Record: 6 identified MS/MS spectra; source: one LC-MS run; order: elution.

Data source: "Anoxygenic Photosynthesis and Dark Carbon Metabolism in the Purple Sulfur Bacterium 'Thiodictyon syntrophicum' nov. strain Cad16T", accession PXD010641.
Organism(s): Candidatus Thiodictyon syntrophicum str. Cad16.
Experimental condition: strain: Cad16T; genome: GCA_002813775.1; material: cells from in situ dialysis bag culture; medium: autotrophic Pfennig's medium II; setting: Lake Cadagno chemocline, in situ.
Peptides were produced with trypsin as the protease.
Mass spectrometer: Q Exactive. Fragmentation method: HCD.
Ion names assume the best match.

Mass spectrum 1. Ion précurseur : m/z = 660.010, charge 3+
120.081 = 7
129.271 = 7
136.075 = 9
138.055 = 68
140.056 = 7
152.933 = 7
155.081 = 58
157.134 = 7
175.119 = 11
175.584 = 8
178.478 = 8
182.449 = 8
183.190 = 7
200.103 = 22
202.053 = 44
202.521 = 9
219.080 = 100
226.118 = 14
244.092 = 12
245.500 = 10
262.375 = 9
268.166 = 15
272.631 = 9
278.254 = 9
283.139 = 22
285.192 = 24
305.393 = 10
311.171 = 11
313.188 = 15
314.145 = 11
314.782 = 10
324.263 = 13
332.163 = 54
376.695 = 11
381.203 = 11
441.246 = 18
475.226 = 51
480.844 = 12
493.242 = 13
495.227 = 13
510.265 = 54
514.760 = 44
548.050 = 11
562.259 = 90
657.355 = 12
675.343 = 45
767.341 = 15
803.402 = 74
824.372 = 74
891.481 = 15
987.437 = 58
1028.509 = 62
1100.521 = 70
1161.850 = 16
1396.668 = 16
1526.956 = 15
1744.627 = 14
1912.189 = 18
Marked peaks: 175.119: y1, 200.103: b3, 226.118: PGA internal, 244.092: GGE internal, 272.631: y6-H2O++, 283.139: QPG internal, 285.192: a4, 311.171: PVGG internal, 313.188: b4, 314.145: GGAQ internal, 441.246: b5, 475.226: y5, 510.265: PVGGAQ internal, 514.760: y12++, 562.259: y6, 675.343: y7, 803.402: y9, 1028.509: y12
Putative peptide: AGAIQPVGGAQPGAGALSGGGER
Confidence: 90%
Not ruled out: n/a
Chemical formula: C82H136N28O29 | Theoretical neutral mass: 1977.0028 Da | From protein: CrtC (crtC, G5CKL3) | Residues: 51-73 | Precursor neutral mass: 1977.008 Da

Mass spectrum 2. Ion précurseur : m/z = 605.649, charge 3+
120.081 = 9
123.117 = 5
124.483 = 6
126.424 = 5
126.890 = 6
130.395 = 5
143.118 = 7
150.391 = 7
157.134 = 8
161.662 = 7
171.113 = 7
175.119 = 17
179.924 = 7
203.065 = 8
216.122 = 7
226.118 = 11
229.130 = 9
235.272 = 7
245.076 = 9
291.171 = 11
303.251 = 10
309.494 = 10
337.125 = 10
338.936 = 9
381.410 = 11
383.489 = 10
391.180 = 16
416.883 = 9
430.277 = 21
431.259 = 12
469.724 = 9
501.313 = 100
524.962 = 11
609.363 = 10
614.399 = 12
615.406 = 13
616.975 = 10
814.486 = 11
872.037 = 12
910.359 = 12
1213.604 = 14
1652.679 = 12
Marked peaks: 175.119: y1, 203.065: b2, 229.130: y2-NH3, 430.277: y4, 501.313: y5, 614.399: y6, 615.406: y6 isotope, 814.486: y8
Putative peptide: SDSPQLLSGDEAIALAAR via the M+1 peak
Confidence: 90%
Not ruled out: n/a
Chemical formula: C76H128N22O29 | Theoretical neutral mass: 1812.9218 Da | From protein: Indolepyruvate oxidoreductase subunit IorA (THSYN_10225, A0A2K8U6U6) | Residues: 2-19 | Precursor neutral mass: 1813.925 Da (M+1 peak)

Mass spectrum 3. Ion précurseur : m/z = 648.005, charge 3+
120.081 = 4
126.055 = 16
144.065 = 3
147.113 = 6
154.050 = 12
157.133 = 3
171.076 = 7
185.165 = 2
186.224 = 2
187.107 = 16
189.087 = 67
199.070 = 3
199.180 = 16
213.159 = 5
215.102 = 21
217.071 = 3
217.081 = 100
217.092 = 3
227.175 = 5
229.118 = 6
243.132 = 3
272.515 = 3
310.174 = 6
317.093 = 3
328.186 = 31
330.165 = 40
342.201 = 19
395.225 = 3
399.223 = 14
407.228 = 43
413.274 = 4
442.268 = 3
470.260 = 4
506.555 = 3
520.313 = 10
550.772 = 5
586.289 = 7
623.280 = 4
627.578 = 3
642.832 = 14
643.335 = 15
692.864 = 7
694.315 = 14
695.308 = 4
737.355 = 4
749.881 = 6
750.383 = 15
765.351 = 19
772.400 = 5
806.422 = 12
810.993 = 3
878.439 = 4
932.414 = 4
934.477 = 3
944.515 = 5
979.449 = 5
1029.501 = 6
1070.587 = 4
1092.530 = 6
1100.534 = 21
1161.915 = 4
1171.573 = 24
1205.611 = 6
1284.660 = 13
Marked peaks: 147.113: y1, 185.165: VL-CO internal, 187.107: DV-CO internal, 189.087: a2, 199.070: b2-H2O, 199.180: LI-CO internal, 213.159: VL internal, 215.102: DV internal, 217.081: b2, 227.175: LI internal, 229.118: ID internal, 243.132: EL internal, 310.174: y2, 328.186: IDV internal, 330.165: b3, 342.201: LID internal, 399.223: DVLA internal, 407.228: y3, 520.313: y4, 550.772: y9++, 586.289: y10++, 642.832: y11++, 643.335: y11++ isotope, 749.881: y13++, 750.383: y13++ isotope, 772.400: y6, 806.422: y14++, 1029.501: y8, 1100.534: y9, 1171.573: y10, 1284.660: y11
Putative peptide: SELIDVLAAEQDHLPYK via the M+1 peak
Confidence: 99%
Not ruled out: n/a
Chemical formula: C87H137N21O29 | Theoretical neutral mass: 1939.9891 Da | From protein: Integration host factor subunit beta (ihfB, A0A2K8U3Q4) | Residues: 4-20 | Precursor neutral mass: 1940.993 Da (M+1 peak)

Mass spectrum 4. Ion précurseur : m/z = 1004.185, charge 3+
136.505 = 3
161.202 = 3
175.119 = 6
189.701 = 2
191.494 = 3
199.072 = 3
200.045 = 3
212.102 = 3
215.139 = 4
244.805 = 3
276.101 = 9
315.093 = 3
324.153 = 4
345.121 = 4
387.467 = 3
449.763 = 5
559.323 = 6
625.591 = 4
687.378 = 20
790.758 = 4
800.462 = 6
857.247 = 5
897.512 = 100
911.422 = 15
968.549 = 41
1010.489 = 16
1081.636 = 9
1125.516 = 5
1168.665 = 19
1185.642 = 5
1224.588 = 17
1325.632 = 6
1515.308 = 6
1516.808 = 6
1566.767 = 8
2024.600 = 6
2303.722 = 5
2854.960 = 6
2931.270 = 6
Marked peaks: 175.119: y1, 215.139: TL internal, 276.101: QM(+15.99) internal, 559.323: y5, 687.378: y7, 800.462: y8, 897.512: y9, 911.422: b9, 968.549: y10, 1010.489: b10, 1081.636: y11, 1125.516: b11, 1168.665: y12, 1224.588: b12, 1325.632: b13, 1566.767: b15
Putative peptide: VDPAGDRAEVDVTLQM(+15.99)QSLAPLGAGLVDR via the M+1 peak
Confidence: 99%
Not ruled out: n/a
Chemical formula: C127H213N37O45S | Theoretical neutral mass: 3008.5237 Da | From protein: Nuclear transport factor 2 family protein (THSYN_28860, A0A2K8UG65) | Residues: 87-115 | Precursor neutral mass: 3009.533 Da (M+1 peak)

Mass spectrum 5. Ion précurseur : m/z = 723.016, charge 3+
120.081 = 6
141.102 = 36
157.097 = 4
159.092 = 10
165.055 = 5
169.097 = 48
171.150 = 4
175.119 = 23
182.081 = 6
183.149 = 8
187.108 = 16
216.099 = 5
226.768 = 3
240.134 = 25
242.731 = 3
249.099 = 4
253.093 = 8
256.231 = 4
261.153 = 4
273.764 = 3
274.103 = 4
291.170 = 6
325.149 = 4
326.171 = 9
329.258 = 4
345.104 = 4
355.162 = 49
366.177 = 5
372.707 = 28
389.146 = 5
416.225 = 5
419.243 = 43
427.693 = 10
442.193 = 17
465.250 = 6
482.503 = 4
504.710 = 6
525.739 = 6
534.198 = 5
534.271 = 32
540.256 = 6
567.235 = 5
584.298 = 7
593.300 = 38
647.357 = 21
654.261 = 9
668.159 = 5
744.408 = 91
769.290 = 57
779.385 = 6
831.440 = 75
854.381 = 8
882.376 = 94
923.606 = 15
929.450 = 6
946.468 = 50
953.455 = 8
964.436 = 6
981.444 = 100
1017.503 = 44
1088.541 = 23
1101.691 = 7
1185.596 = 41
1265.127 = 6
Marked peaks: 141.102: PA-CO internal, 159.092: Imm-W, 169.097: PA internal, 175.119: y1, 240.134: PAA internal, 253.093: HD internal, 274.103: ADS internal, 326.171: PLD internal, 355.162: PAAD internal, 366.177: HDI internal, 372.707: y6++, 389.146: b3, 416.225: y7++, 419.243: y3, 442.193: PAADS internal, 534.271: y4, 567.235: DWQH internal, 584.298: y11-H2O++, 593.300: y11++, 647.357: y5, 654.261: b5, 744.408: y6, 769.290: b6, 831.440: y7, 854.381: a7, 882.376: b7, 946.468: y8, 953.455: a8, 981.444: b8, 1017.503: y9, 1088.541: y10, 1185.596: y11
Putative peptide: SDWQHDIVPAADSPLDMIR via the M+1 peak
Confidence: 99%
Not ruled out: n/a
Chemical formula: C94H144N26O31S | Theoretical neutral mass: 2165.0212 Da | From protein: Nucleoid-structuring protein H-NS (THSYN_10955, A0A2K8U7M2) | Residues: 104-122 | Precursor neutral mass: 2166.026 Da (M+1 peak)

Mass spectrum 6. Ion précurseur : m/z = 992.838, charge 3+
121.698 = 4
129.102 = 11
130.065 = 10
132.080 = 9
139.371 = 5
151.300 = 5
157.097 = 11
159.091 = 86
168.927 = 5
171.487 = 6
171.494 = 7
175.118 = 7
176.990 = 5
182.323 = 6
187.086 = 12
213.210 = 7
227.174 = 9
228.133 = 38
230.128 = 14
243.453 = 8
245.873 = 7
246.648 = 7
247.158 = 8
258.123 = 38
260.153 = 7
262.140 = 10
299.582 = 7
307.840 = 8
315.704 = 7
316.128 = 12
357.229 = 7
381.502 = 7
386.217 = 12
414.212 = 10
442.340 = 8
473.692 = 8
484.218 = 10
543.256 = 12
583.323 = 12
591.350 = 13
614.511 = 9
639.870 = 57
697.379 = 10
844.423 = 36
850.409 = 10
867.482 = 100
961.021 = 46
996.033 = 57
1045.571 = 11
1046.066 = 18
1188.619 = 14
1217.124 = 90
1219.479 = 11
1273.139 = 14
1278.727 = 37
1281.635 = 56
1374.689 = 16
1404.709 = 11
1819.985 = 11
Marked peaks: 129.102: a2, 157.097: b2, 159.091: Imm-W, 175.118: y1, 228.133: b3, 230.128: AW-CO internal, 258.123: AW internal, 316.128: WE internal, 386.217: a4, 414.212: b4, 543.256: b5, 583.323: y10++, 639.870: y11++, 697.379: y12++, 867.482: y16++, 996.033: y19++, 1045.571: y20++, 1046.066: y20++ isotope, 1188.619: y23++, 1217.124: y24++, 1273.139: y25-NH3++, 1278.727: y11, 1281.635: y25++, 1374.689: y26++
Putative peptide: GVAWEGGNDVAADGAVIDLGPLENNPLRR via the M+1 peak
Confidence: 90%
Not ruled out: n/a
Chemical formula: C128H203N39O43 | Theoretical neutral mass: 2974.4897 Da | From protein: OmpA-like domain-containing protein (THSYN_10440, A0A2K8U6X6) | Residues: 163-191 | Precursor neutral mass: 2975.492 Da (M+1 peak)